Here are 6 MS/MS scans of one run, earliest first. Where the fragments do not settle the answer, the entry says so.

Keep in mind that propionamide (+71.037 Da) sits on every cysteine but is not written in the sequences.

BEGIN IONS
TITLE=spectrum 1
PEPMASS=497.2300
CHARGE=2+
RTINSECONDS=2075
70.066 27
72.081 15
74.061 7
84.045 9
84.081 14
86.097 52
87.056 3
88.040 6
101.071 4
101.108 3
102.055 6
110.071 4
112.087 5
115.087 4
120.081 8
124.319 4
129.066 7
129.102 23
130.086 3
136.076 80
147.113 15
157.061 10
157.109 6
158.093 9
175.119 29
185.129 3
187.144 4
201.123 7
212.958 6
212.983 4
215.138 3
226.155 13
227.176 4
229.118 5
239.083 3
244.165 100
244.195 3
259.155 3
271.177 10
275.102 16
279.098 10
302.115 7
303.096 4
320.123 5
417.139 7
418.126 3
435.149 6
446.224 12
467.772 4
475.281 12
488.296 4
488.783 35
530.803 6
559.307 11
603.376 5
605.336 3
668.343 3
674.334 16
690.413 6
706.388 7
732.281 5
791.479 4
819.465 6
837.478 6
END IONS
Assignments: 147.113 -> y1+ | 244.165 -> y2+ | 446.224 -> y4+ | 559.307 -> y5+ | 674.334 -> y6+ | 157.061 -> b1+ | 320.123 -> b2+ | 435.149 -> b3+ | 129.102 -> y1-H2O+ | 130.086 -> y1-NH3+ | 226.155 -> y2-H2O+ | 302.115 -> b2-H2O+ | 303.096 -> b2-NH3+ | 417.139 -> b3-H2O+ | 418.126 -> b3-NH3+ | 732.281 -> b6-H2O+ | 129.066 -> a1+ | 201.123 -> internal-IS | 229.118 -> internal-DI | 279.098 -> internal-YD | 70.066 -> immonium P | 84.045 -> immonium Q-NH3 | 84.081 -> immonium K-NH3 | 86.097 -> immonium L/I | 88.040 -> immonium D | 101.071 -> immonium Q | 101.108 -> immonium K | 136.076 -> immonium Y
Likeliest peptide: [+27.9949]-QYDISDPK
Conf.: 70%
Other contenders: other (30%)

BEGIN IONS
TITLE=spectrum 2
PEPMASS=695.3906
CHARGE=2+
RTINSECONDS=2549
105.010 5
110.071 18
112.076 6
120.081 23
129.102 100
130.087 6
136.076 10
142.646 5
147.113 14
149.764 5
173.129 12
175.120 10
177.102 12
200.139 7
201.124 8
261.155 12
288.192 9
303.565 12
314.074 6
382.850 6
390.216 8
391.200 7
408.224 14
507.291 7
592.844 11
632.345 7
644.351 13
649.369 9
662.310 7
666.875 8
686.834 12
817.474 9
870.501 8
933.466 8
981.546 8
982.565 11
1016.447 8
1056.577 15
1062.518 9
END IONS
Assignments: 147.113 -> y1+ | 261.155 -> y2+ | 408.224 -> y3+ | 507.291 -> y4+ | 644.351 -> y5+ | 1056.577 -> y9+ | 592.844 -> y10++ | 390.216 -> b4+ | 632.345 -> b6+ | 981.546 -> b9+ | 129.102 -> y1-H2O+ | 130.087 -> y1-NH3+ | 391.200 -> y3-NH3+ | 177.102 -> a2+ | 110.071 -> immonium H | 120.081 -> immonium F
Likeliest peptide: GFKGELIHVFNK picked at isotope +1
Conf.: 99%

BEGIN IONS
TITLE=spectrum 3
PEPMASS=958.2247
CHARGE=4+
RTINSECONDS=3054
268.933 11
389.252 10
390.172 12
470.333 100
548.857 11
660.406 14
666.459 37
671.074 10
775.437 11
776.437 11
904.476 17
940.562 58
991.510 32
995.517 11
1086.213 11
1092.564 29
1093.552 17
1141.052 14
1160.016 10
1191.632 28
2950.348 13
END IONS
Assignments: 389.252 -> y3+ | 660.406 -> y6+ | 775.437 -> y7+ | 904.476 -> y8+ | 991.510 -> y9+ | 1092.564 -> y10+ | 1191.632 -> y11+ | 776.437 -> y7+ M+1
Likeliest peptide: LSASSESPSPEAPAADRKQPESDSLVVTSEDGITTIR picked at isotope +2
Conf.: 55%
Other contenders: other (45%)

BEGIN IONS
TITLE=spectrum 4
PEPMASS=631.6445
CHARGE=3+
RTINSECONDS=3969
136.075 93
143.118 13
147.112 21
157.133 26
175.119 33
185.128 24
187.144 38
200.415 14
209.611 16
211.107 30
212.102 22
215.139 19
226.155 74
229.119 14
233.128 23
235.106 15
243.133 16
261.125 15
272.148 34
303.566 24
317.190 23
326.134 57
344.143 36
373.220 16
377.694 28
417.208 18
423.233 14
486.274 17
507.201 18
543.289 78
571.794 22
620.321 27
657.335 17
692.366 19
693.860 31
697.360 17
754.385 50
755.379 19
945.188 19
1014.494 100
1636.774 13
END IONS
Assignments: 175.119 -> y1+ | 317.190 -> y3+ | 543.289 -> y5+ | 272.148 -> y5++ | 657.335 -> y6+ | 754.385 -> y7+ | 377.694 -> y7++ | 1014.494 -> y9+ | 571.794 -> y10++ | 620.321 -> y11++ | 693.860 -> y12++ | 229.119 -> b2+ | 344.143 -> b3+ | 507.201 -> b4+ | 211.107 -> b2-H2O+ | 326.134 -> b3-H2O+ | 212.102 -> internal-PN | 226.155 -> internal-PK | 373.220 -> internal-FPK | 697.360 -> internal-PKPYPN | 136.075 -> immonium Y
Likeliest peptide: [+27.9949]-LSDYFPKPYPNPEAAR
Conf.: 90%

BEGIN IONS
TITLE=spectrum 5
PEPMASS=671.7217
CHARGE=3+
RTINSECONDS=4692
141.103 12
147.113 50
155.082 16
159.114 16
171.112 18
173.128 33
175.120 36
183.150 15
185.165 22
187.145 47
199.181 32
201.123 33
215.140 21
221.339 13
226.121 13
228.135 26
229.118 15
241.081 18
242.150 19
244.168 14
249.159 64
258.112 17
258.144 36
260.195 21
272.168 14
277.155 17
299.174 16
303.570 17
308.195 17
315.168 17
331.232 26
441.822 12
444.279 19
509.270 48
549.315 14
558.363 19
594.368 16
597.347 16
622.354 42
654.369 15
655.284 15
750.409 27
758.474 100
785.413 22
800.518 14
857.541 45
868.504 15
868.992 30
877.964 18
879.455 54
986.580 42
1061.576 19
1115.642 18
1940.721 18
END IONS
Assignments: 147.113 -> y1+ | 260.195 -> y2+ | 331.232 -> y3+ | 558.363 -> y5+ | 758.474 -> y7+ | 857.541 -> y8+ | 986.580 -> y9+ | 868.504 -> y16++ | 277.155 -> b2+ | 785.413 -> b7+ | 549.315 -> y10-NH3++ | 249.159 -> a2+ | 308.195 -> internal-PPL | 315.168 -> internal-LSN | 509.270 -> internal-PPLSN | 622.354 -> internal-PPLSNI
Likeliest peptide: LYPPLSNIQEVSINIAIK picked at isotope +1
Conf.: 98%

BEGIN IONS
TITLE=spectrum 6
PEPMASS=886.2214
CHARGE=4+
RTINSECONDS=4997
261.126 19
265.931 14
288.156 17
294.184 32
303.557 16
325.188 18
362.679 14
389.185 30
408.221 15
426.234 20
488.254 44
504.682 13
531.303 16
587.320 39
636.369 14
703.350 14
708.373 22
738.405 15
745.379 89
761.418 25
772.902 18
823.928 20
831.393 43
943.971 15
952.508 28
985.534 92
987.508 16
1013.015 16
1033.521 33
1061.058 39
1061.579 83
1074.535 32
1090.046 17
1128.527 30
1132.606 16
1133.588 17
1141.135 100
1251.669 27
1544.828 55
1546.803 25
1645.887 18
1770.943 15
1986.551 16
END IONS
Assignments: 745.379 -> y6+ | 1074.535 -> y9+ | 1544.828 -> y13+ | 1645.887 -> y14+ | 985.534 -> y17++ | 1141.135 -> y20++ | 261.126 -> b2+ | 389.185 -> b3+ | 488.254 -> b4+ | 587.320 -> b5+ | 831.393 -> b7+ | 1132.606 -> y20-NH3++ | 325.188 -> b3-CH4SO+ | 1128.527 -> b10-H2O+ | 426.234 -> internal-TLPN | 636.369 -> internal-PTLPNL
Likeliest peptide: M[+15.9949]IQVVDEIDSIPTLPNLTPLFITIDPERDTK picked at isotope +2
Conf.: 90%

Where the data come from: This one is from Bos taurus. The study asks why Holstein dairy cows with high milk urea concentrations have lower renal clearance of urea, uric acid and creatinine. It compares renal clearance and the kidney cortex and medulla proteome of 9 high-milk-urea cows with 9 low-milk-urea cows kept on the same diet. The protease used was trypsin. Acquisition was done on Q Exactive HF.